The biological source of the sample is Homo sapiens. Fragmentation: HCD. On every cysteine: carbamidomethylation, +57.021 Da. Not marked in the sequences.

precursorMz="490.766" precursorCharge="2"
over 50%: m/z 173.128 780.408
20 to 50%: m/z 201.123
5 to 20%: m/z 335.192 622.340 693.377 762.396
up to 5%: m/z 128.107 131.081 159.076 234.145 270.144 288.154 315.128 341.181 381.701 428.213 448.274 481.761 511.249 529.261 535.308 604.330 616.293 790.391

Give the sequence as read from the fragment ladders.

Precursor m/z = 490.766, charge = 2+, neutral mass = 979.517 Da.

y ladder, read from the C-terminal end, beginning with water plus a proton (19.018):
y2 234.145: +215.127 = a gap that may be K + S (this step gives no order)
y3 335.192: +101.047 = T
y4 448.274: +113.082 = L/I
y5 535.308: +87.034 = S
y6 622.340: +87.032 = S
y7 693.377: +71.037 = A
y8 780.408: +87.031 = S
Interval from the last y ion to the full peptide (MH+): 200.12 = a gap that may be L/I + S, or T + V (this step gives no order)

b-ion ladder, read starting at the N-terminus, from a single proton (1.007):
b2 201.123: +200.116 = a gap that may be L/I + S, or T + V (this step gives no order)
b3 288.154: +87.031 = S

These steps get as far as {200.116}SASSLT{215.127}, leaving the gaps open. I and L are not distinguished.

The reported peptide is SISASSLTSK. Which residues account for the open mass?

200.116 Da is SI, whose residues add up to 200.116.
215.127 Da is SK, whose residues add up to 215.127.
Total: 979.519 Da calculated, 979.517 Da from the precursor.

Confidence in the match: almost certain, 99%
Interpreted peaks:
int SA-CO: 131.08
int SA: 159.08
a2: 173.13
b2: 201.12
y2: 234.15
b3-H2O: 270.14
b3: 288.15
y3: 335.19
b4-H2O: 341.18
y8-H2O^2: 381.70
b5-H2O: 428.21
y4: 448.27
precursor-H2O^2: 481.76
y5: 535.31
y6-H2O: 604.33
y6: 622.34
y7: 693.38
y8-H2O: 762.40
y8: 780.41